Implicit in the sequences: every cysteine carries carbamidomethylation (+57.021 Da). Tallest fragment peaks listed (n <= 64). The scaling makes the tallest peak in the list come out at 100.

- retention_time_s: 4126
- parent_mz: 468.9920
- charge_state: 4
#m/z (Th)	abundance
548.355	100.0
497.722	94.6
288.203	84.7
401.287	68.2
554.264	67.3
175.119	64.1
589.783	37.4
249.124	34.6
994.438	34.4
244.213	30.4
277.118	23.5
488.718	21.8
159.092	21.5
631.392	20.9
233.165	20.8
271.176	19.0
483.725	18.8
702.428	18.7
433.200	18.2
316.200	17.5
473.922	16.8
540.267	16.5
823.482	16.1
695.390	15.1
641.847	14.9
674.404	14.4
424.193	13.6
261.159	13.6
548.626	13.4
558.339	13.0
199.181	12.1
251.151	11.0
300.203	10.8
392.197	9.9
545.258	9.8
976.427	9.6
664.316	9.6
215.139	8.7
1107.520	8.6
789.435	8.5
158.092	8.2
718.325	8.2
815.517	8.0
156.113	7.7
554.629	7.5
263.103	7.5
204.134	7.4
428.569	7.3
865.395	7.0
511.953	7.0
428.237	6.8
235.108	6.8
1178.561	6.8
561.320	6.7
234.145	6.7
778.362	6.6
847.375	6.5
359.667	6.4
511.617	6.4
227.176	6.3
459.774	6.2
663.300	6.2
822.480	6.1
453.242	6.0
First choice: FELHHNSELAM[+15.9949]FLLR
Certainty: very high
Other possibilities: -
Formula: C85H129N23O23S | Calculated mass: 1871.9352 Da | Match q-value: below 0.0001 | Precursor neutral mass: 1871.939 Da
Ions assigned: 158.092 (y1-NH3), 175.119 (y1), 199.181 (int. LL-CO), 227.176 (int. LL), 233.165 (int. FL-CO), 249.124 (a2), 251.151 (int. LH), 261.159 (int. FL), 271.176 (y2-NH3), 277.118 (b2), 288.203 (y2), 401.287 (y3), 424.193 (b7-H2O^2), 433.200 (b7^2), 488.718 (b8-H2O^2), 497.722 (b8^2), 545.258 (b9-H2O^2), 548.355 (y4), 554.264 (b9^2), 589.783 (b10^2), 631.392 (y5-CH4SO), 663.300 (b11^2), 664.316 (b5), 695.390 (y5), 702.428 (y6-CH4SO), 778.362 (b6), 815.517 (y7-CH4SO), 865.395 (b7), 976.427 (b8-H2O), 994.438 (b8), 1107.520 (b9), 1178.561 (b10)

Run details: The specimen is from Entamoeba histolytica HM-1:IMSS. Conditions of this sample: strain: HM-1:IMSS; material: trophozoites; genotype: empty vector (pEhEx-HA mock); treatment: DSP crosslinking; medium: BIS medium; extract: anti-HA co-immunoprecipitation eluate. The peptides result from digestion with trypsin. Recorded on Orbitrap Fusion Lumos.